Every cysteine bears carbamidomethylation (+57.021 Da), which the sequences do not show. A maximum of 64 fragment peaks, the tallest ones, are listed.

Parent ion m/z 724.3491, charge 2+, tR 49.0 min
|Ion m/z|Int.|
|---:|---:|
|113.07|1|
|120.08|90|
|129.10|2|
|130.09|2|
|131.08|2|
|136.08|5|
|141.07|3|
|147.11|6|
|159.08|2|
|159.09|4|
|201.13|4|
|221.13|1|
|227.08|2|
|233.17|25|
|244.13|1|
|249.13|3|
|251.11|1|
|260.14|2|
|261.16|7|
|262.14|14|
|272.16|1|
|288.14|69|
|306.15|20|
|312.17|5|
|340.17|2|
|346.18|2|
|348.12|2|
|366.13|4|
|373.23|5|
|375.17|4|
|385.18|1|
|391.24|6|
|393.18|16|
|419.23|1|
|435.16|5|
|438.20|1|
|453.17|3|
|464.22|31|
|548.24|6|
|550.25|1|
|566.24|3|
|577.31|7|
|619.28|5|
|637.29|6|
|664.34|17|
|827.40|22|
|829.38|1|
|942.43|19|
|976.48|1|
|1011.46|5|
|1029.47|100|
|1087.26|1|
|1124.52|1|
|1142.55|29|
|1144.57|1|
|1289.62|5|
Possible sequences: {"GTFISDYSIAMDK": "firm, 99%"}
Molecular formula: C64H98N14O22S
Precursor mass error: +9.4 ppm
Share of listed intensity explained: 90%
Backbone bonds with an ion: 11 of 12
Protein's organism: Homo sapiens
Observed mass: 1446.684 Da
Residues whose order the peaks leave open: G1-T2
Annotated peaks:
ion	m/z
imm F	120.08
y1-H2O+	129.10
y1-NH3+	130.09
a2+	131.08
imm Y	136.08
b2-H2O+	141.07
y1+	147.11
b2+	159.08
internal IS	201.13
internal TF-CO	221.13
internal FI-CO	233.17
y2-H2O+	244.13
internal TF	249.13
internal YS	251.11
internal FI	261.16
y2+	262.14
internal SIA	272.16
b3-H2O+	288.14
b3+	306.15
internal SDY-H2O	348.12
internal SDY	366.13
y3-H2O+	375.17
a4+	391.24
y3+	393.18
b4+	419.23
internal SDYS	453.17
y4+	464.22
y5+	577.31
y6+	664.34
y7+	827.40
y8+	942.43
y9-H2O+	1011.46
y9+	1029.47
y10+	1142.55
y11+	1289.62

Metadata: Species of origin: Homo sapiens. Ions fragmented via HCD.